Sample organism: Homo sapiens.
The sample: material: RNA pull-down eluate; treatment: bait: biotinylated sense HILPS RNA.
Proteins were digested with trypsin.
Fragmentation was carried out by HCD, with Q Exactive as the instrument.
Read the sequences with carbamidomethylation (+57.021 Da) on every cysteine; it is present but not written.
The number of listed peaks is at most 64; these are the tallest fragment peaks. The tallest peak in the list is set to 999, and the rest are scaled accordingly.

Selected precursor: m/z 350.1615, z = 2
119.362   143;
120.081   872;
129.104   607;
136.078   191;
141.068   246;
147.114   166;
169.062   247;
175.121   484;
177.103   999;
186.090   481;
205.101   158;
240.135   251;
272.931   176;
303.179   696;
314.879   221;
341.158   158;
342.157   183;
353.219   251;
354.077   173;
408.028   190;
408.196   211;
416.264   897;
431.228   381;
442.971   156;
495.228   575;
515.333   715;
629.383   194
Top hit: GFSGGM(+15.99)K
Confidence: strong, 95%
Runners-up: none in contention
Molecular formula: C29H46N8O10S
Monoisotopic mass: 698.3058 Da
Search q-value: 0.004
Order not fixed by the main ion series: G1-F2, G4-M6
Assignments:
120.081 → imm. F
129.104 → y1-H2O
147.114 → y1
177.103 → a2
205.101 → b2
341.158 → precursor-H2O^2
408.196 → y4
431.228 → y5-CH4SO
495.228 → y5